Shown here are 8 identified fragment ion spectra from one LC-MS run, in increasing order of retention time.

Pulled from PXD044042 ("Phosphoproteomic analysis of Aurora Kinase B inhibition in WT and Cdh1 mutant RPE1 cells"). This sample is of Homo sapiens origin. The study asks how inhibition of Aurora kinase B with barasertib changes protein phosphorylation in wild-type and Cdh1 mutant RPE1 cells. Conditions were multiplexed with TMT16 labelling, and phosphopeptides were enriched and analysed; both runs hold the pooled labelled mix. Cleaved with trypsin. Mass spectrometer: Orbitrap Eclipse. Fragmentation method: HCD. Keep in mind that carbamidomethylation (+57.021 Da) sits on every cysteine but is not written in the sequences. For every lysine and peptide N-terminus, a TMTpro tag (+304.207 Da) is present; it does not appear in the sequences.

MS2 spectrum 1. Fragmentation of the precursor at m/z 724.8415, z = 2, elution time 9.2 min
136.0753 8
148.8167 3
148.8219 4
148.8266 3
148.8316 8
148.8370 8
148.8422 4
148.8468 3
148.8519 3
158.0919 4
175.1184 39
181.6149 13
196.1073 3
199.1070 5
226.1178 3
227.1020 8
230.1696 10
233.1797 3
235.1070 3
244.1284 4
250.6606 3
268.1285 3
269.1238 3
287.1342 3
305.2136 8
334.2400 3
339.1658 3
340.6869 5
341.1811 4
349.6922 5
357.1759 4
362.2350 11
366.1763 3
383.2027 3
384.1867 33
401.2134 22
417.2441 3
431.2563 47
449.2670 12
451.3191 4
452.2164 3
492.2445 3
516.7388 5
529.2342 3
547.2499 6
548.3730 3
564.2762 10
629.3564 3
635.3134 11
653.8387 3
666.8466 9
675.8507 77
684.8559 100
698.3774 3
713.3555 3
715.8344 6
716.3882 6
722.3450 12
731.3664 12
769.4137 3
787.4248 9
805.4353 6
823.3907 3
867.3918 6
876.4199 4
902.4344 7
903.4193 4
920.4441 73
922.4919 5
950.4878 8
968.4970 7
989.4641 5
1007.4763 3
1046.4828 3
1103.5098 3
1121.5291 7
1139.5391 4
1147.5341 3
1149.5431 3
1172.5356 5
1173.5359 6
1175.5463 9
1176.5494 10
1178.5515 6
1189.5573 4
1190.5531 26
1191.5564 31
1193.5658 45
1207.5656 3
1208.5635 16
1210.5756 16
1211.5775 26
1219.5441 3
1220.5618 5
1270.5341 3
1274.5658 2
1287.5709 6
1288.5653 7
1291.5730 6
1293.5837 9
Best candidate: GS[+79.9663]PTSAYPER
Certainty: 99%
PTMs: phosphorylation on S2 | Monoisotopic mass: 1447.6669 Da | Cleavages seen: 8 of 9 | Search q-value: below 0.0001 | Precursor neutral mass: 1447.668 Da
Peak assignments: 675.8507 [precursor-H3PO4^2+], 920.4441 [y8], 431.2563 [b2-H3PO4], 175.1184 [y1], 384.1867 [y3-NH3], 401.2134 [y3], 722.3450 [y6], 635.3134 [y5], 362.2350 [b1], 564.2762 [y4], 787.4248 [b6-H3PO4], 227.1020 [int PE], 136.0753 [Y immonium], 950.4878 [b7-H3PO4], 305.2136 [whole tag], 902.4344 [y8-H2O], 715.8344 [precursor-H2O^2+], 547.2499 [y4-NH3], 867.3918 [b6-H2O], 716.3882 [b5-H3PO4], 989.4641 [y9-H3PO4], 199.1070 [int PT], 357.1759 [int PTSA], 158.0919 [y1-NH3], 903.4193 [y8-NH3], 235.1070 [int AY], 629.3564 [b4-H3PO4], 334.2400 [a1], 287.1342 [y2-NH3], 823.3907 [y7], 529.2342 [b2], 383.2027 [y3-H2O], 452.2164 [y8-NH3^2+], 1274.5658 [b9]

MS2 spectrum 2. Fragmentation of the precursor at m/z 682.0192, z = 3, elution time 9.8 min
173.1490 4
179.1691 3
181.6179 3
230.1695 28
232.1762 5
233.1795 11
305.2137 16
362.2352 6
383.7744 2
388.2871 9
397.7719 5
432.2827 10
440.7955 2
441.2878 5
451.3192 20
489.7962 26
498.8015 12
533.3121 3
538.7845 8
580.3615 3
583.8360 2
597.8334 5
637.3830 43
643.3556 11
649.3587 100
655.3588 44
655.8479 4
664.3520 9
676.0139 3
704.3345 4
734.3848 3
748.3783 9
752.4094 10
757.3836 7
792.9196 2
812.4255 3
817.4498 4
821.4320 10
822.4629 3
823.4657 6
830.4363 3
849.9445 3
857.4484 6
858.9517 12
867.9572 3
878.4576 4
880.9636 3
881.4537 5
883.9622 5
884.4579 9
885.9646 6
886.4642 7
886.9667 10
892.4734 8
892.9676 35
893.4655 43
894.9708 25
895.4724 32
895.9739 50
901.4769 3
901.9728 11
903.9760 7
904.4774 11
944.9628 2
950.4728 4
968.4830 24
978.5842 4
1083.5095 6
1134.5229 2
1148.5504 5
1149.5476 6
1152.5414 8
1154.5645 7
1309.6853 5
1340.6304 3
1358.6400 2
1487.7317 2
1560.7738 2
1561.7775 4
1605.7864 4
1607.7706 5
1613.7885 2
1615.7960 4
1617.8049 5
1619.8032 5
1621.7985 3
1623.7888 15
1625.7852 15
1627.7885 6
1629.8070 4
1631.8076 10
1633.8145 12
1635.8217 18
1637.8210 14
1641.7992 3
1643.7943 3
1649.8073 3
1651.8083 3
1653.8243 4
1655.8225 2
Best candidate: GKS[+79.9663]DSEDGEK
Certainty: 99%
PTMs: phosphorylation on S3 | Monoisotopic mass: 2043.0343 Da | Cleavages seen: 9 of 9 | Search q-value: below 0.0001 | Precursor neutral mass: 2043.036 Da
Peak assignments: 649.3587 [precursor-H3PO4^3+], 637.3830 [y3], 489.7962 [b4-H3PO4^2+], 968.4830 [y6], 451.3192 [y1], 305.2137 [whole tag], 752.4094 [y4], 432.2827 [b3-H3PO4^2+], 748.3783 [b9-H3PO4^2+], 538.7845 [b4^2+], 1152.5414 [y8-H3PO4], 1083.5095 [y7], 362.2352 [b1], 597.8334 [b6-H3PO4^2+], 881.4537 [y5], 1309.6853 [b7-H3PO4], 397.7719 [b2^2+], 978.5842 [b4-H3PO4], 704.3345 [b7^2+], 950.4728 [y6-H2O], 676.0139 [precursor-H2O^3+], 580.3615 [y2], 533.3121 [b5-H3PO4^2+], 792.9196 [y9-H3PO4^2+]

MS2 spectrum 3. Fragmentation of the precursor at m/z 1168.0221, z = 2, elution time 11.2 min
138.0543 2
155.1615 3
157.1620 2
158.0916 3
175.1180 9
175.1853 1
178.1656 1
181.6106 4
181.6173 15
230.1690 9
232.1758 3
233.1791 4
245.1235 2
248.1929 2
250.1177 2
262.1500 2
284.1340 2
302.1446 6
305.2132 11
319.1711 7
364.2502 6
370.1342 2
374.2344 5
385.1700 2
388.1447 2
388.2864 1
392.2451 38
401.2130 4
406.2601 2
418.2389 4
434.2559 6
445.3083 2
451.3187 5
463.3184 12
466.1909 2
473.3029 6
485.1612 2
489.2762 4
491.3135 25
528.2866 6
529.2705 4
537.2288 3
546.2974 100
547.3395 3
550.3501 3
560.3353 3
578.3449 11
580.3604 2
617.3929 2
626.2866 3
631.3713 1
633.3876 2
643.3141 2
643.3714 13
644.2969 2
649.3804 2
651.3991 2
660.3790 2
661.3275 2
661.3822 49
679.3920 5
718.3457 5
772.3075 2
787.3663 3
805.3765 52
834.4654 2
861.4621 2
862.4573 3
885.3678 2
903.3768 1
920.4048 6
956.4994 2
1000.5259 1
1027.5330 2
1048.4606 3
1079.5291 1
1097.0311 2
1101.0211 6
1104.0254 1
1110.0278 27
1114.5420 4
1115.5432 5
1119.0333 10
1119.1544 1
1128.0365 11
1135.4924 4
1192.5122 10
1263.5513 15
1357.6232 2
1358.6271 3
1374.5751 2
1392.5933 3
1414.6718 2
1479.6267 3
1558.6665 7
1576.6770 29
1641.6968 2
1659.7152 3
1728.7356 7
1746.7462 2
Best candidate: SVST[+79.9663]PSEAGSQDSGDGAVGSR
Certainty: 95%
PTMs: phosphorylation on T4 | Monoisotopic mass: 2334.0297 Da | Cleavages seen: 20 of 20 | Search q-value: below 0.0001 | Precursor neutral mass: 2334.030 Da
Peak assignments: 546.2974 [y6], 805.3765 [y9], 661.3822 [b4-H3PO4], 392.2451 [b1], 1576.6770 [y17], 491.3135 [b2], 1263.5513 [y14], 463.3184 [a2], 578.3449 [b3], 305.2132 [whole tag], 1119.0333 [precursor-H3PO4^2+], 1192.5122 [y13], 175.1180 [y1], 319.1711 [y3], 1558.6665 [y17-H2O], 473.3029 [b2-H2O], 364.2502 [a1], 920.4048 [y10], 302.1446 [y3-NH3], 528.2866 [y6-H2O], 718.3457 [y8], 401.2130 [y4-NH3], 1135.4924 [y12], 418.2389 [y4], 529.2705 [y6-NH3], 489.2762 [y5], 158.0916 [y1-NH3], 1659.7152 [y18-H3PO4], 550.3501 [a3], 787.3663 [y9-H2O], 560.3353 [b3-H2O], 1048.4606 [y11], 1479.6267 [y16], 1392.5933 [y15], 262.1500 [y2], 388.1447 [int GSQD], 245.1235 [y2-NH3], 1746.7462 [y19-H3PO4], 385.1700 [int PSEA], 661.3275 [y7], 644.2969 [y7-NH3], 1374.5751 [y15-H2O], 643.3141 [y7-H2O], 903.3768 [y10-NH3]

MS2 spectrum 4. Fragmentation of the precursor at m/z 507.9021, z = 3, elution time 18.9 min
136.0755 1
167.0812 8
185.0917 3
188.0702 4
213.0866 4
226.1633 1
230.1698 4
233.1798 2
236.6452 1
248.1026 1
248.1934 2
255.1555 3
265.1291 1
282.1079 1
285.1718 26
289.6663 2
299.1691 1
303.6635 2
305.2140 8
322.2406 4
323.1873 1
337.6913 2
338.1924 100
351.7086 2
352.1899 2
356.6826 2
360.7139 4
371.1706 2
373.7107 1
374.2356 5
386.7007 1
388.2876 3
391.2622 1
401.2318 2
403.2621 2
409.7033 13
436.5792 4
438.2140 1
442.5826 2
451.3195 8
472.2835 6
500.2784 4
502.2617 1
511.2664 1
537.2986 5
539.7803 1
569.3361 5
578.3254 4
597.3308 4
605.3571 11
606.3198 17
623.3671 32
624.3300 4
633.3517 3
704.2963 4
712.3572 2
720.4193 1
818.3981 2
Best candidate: S[+79.9663]YS[+79.9663]PDGK
Certainty: 90%
PTMs: phosphorylation on S1 and phosphorylation on S3 | Monoisotopic mass: 1520.6810 Da | Cleavages seen: 3 of 6 | Precursor neutral mass: 1520.684 Da
Peak assignments: 623.3671 [y3], 605.3571 [y3-H2O], 451.3195 [y1], 305.2140 [whole tag], 537.2986 [b2-H3PO4], 360.7139 [y4^2+], 704.2963 [b3-H3PO4], 351.7086 [y4-H2O^2+], 720.4193 [y4], 226.1633 [y1^2+], 136.0755 [Y immonium]

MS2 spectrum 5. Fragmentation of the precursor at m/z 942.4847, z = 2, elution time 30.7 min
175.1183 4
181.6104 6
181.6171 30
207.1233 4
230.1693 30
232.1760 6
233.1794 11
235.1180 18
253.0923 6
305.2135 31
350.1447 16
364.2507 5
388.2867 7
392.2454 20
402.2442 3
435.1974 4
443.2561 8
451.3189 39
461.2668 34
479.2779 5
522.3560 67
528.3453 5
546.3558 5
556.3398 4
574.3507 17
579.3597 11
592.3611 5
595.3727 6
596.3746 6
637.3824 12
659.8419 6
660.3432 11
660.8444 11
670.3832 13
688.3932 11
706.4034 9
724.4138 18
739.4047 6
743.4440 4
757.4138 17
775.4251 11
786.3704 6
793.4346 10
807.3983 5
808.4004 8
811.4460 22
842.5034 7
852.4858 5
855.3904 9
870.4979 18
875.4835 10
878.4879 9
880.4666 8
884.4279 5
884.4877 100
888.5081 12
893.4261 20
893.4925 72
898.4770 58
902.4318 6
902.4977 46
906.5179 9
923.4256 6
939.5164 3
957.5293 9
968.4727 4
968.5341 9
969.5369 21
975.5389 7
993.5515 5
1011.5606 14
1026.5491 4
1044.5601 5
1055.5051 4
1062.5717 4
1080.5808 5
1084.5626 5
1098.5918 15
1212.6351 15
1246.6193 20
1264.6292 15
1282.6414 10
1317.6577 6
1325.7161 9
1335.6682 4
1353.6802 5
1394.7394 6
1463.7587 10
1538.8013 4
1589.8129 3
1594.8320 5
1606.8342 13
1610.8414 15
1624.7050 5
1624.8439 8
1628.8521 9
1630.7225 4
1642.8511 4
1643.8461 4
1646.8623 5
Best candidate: SS[+79.9663]LNSISSSDAK
Certainty: 99%
PTMs: phosphorylation on S2 | Monoisotopic mass: 1882.9534 Da | Cleavages seen: 11 of 11 | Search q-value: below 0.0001 | Precursor neutral mass: 1882.955 Da
Peak assignments: 893.4925 [precursor-H3PO4^2+], 522.3560 [y2], 898.4770 [y6], 451.3189 [y1], 461.2668 [b2-H3PO4], 305.2135 [whole tag], 811.4460 [y5], 392.2454 [b1], 724.4138 [y4], 574.3507 [b3-H3PO4], 1098.5918 [y8], 1264.6292 [b10-H3PO4], 1212.6351 [y9], 1011.5606 [y7], 888.5081 [b6-H3PO4], 637.3824 [y3], 688.3932 [b4-H3PO4], 775.4251 [b5-H3PO4], 793.4346 [y5-H2O], 706.4034 [y4-H2O], 855.3904 [b5-H2O], 1325.7161 [y10], 880.4666 [y6-H2O], 975.5389 [b7-H3PO4], 1394.7394 [y11-H3PO4], 786.3704 [b4], 993.5515 [y7-H2O], 1080.5808 [y8-H2O], 364.2507 [a1], 1335.6682 [b11-H3PO4], 1055.5051 [b7-H2O], 1062.5717 [b8-H3PO4], 968.4727 [b6-H2O]

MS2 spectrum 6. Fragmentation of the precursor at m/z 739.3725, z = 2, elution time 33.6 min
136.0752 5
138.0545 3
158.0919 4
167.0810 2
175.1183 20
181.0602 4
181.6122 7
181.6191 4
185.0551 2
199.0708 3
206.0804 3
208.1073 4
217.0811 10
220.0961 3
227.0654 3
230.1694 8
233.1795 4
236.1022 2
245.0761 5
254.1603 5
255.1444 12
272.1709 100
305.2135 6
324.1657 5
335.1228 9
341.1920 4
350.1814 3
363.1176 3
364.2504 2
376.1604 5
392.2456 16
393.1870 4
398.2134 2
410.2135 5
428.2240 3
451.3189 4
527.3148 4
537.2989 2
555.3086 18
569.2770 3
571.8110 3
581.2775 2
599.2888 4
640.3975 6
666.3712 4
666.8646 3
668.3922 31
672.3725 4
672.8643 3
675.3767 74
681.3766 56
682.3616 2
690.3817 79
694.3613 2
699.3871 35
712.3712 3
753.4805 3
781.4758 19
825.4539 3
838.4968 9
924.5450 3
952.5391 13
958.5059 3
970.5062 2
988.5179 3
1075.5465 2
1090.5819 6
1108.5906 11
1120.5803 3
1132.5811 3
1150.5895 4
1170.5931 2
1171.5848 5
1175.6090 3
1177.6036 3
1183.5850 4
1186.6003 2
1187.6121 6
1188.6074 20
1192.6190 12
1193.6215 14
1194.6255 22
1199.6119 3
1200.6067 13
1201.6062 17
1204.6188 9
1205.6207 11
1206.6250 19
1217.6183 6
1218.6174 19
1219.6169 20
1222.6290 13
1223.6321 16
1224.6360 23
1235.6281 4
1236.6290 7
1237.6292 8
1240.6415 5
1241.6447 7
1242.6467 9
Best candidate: SYLLGNSS[+79.9663]PR
Certainty: 99%
PTMs: phosphorylation on S8 | Monoisotopic mass: 1476.7298 Da | Cleavages seen: 8 of 9 | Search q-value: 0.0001 | Precursor neutral mass: 1476.730 Da
Peak assignments: 272.1709 [y2], 690.3817 [precursor-H3PO4^2+], 668.3922 [b3], 175.1183 [y1], 781.4758 [b4], 555.3086 [b2], 392.2456 [b1], 952.5391 [b6], 255.1444 [y2-NH3], 1108.5906 [b8-H3PO4], 838.4968 [b5], 305.2135 [whole tag], 640.3975 [a3], 136.0752 [Y immonium], 254.1603 [y2-H2O], 341.1920 [y3-H3PO4], 599.2888 [y6-H3PO4], 158.0919 [y1-NH3], 527.3148 [a2], 988.5179 [y9-H3PO4], 825.4539 [y8-H3PO4], 712.3712 [y7-H3PO4], 753.4805 [a4], 924.5450 [a6], 428.2240 [y4-H3PO4], 537.2989 [b2-H2O], 364.2504 [a1]

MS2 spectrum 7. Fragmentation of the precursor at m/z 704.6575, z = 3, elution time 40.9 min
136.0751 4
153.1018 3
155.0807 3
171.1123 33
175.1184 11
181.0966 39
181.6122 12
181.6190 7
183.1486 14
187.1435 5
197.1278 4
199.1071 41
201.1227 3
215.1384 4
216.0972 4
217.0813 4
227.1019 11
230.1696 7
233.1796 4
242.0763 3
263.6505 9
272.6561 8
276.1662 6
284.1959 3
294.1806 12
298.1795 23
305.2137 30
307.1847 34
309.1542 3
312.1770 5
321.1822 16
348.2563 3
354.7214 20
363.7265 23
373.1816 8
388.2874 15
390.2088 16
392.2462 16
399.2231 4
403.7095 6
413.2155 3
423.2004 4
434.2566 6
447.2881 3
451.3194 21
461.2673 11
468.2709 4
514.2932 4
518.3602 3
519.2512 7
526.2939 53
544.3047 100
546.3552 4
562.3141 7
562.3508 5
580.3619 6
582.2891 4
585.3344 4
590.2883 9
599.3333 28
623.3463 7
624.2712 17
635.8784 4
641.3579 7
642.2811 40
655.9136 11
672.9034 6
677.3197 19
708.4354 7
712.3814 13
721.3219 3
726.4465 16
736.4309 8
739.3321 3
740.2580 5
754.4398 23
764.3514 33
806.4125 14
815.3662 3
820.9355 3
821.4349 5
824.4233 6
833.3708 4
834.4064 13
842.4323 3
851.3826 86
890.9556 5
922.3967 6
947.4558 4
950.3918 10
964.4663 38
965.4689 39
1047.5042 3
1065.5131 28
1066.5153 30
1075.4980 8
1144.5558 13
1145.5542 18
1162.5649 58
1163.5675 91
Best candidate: SS[+79.9663]T[+79.9663]PLPTISSSAENTR
Certainty: 98%
PTMs: phosphorylation on S2 and phosphorylation on T3 | Monoisotopic mass: 2110.9510 Da | Cleavages seen: 13 of 15 | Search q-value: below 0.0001 | Precursor neutral mass: 2110.951 Da
Peak assignments: 851.3826 [y8], 1162.5649 [y11], 642.2811 [b3-H3PO4], 965.4689 [y9 13C], 964.4663 [y9], 764.3514 [y7], 1066.5153 [y10 13C], 305.2137 [whole tag], 1065.5131 [y10], 677.3197 [y6], 392.2462 [b1], 390.2088 [y3], 1144.5558 [y11-H2O], 175.1184 [y1], 461.2673 [b2-H3PO4], 950.3918 [b5], 590.2883 [y5], 373.1816 [y3-NH3], 519.2512 [y4], 922.3967 [a5], 276.1662 [y2], 740.2580 [b3], 399.2231 [int PTIS], 833.3708 [y8-H2O], 739.3321 [b4-H3PO4], 1047.5042 [y10-H2O]

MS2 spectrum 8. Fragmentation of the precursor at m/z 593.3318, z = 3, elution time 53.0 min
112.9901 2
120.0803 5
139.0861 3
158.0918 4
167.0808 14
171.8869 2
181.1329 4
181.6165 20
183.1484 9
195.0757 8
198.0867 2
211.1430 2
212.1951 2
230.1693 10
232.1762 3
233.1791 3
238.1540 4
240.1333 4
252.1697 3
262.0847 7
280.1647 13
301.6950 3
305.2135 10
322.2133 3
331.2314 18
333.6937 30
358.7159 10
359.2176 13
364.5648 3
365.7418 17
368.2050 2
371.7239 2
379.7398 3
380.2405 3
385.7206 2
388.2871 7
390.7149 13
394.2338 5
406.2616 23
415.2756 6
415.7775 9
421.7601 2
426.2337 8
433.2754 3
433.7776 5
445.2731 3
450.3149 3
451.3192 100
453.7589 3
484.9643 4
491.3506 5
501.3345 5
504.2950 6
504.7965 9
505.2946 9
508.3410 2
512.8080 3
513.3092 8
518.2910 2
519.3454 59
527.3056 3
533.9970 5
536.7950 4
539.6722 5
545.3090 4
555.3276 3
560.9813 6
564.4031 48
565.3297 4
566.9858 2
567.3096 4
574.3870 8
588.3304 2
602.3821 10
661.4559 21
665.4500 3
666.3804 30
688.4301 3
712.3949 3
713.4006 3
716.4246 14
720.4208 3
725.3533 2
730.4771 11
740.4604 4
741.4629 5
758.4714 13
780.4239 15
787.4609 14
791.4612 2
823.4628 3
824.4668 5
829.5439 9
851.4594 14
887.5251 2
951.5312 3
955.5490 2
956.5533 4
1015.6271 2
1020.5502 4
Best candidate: TLM[+15.9949]NAVS[+79.9663]PLK
Certainty: 99%
PTMs: oxidation on M3 and phosphorylation on S7 | Monoisotopic mass: 1776.9706 Da | Cleavages seen: 8 of 9 | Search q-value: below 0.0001 | Precursor neutral mass: 1776.974 Da
Peak assignments: 451.3192 [y1], 519.3454 [b2], 564.4031 [y2], 666.3804 [b3], 406.2616 [b1], 661.4559 [y3], 331.2314 [y3^2+], 365.7418 [y4-H3PO4^2+], 780.4239 [b4], 851.4594 [b5], 787.4609 [b5-CH4SO], 716.4246 [b4-CH4SO], 730.4771 [y4-H3PO4], 305.2135 [whole tag], 602.3821 [b3-CH4SO], 829.5439 [y5-H3PO4], 183.1484 [int PL-CO], 262.0847 [int M[+15.9949]N], 415.2756 [y5-H3PO4^2+], 491.3506 [a2], 501.3345 [b2-H2O], 823.4628 [a5], 211.1430 [int PL]